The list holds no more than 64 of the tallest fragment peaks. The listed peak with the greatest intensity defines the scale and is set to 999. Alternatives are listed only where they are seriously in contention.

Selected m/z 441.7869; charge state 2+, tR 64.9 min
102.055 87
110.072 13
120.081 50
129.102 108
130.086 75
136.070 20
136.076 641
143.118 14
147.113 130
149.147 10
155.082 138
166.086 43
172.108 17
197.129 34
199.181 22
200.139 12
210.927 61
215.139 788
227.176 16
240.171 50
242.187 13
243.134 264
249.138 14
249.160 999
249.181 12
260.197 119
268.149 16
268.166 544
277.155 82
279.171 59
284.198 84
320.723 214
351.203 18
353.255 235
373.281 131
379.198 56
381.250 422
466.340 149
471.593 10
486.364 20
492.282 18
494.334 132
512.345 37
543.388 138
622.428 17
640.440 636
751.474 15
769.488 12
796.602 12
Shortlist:
  IEPGLLLK - 0.99
Chemical formula: C42H75N9O11; Calculated monoisotopic mass: 881.5586 Da; Precursor error: +0.7 ppm; Matched intensity: 59%; Source protein: Tensin-1 (TNS1, Q9HBL0); Position in protein: 361-368; Species: Homo sapiens; Precursor neutral mass: 881.559 Da; Peptide ends: one end was not made by the enzyme; Residues whose order the peaks leave open: none
Marked peaks:
102.055 87 immonium E
110.072 13 unknown
120.081 50 unknown
129.102 108 y_1-H2O
130.086 75 y_1-NH3
136.070 20 unknown
136.076 641 unknown
143.118 14 unknown
147.113 130 y_1
149.147 10 unknown
155.082 138 unknown
166.086 43 unknown
172.108 17 unknown
197.129 34 unknown
199.181 22 unknown
200.139 12 unknown
210.927 61 unknown
215.139 788 a_2
227.176 16 unknown
240.171 50 unknown
242.187 13 y_2-H2O
243.134 264 b_2
249.138 14 unknown
249.160 999 unknown
249.181 12 unknown
260.197 119 y_2
268.149 16 unknown
268.166 544 int. PGL
277.155 82 unknown
279.171 59 unknown
284.198 84 int. GLL
320.723 214 y_6(2+)
351.203 18 unknown
353.255 235 unknown
373.281 131 y_3
379.198 56 b_4-H2O
381.250 422 int. PGLL
466.340 149 unknown
471.593 10 unknown
486.364 20 y_4
492.282 18 b_5-H2O
494.334 132 int. PGLLL
512.345 37 unknown
543.388 138 y_5
622.428 17 unknown
640.440 636 y_6
751.474 15 y_7-H2O
769.488 12 y_7
796.602 12 unknown

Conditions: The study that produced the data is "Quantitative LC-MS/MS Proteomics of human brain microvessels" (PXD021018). Species: Homo sapiens. Conditions of this sample: material: brain microvessels; extract: tryptic peptides (FASP). The digest was prepared with trypsin. Fragment spectra were generated by HCD and measured on Q Exactive HF.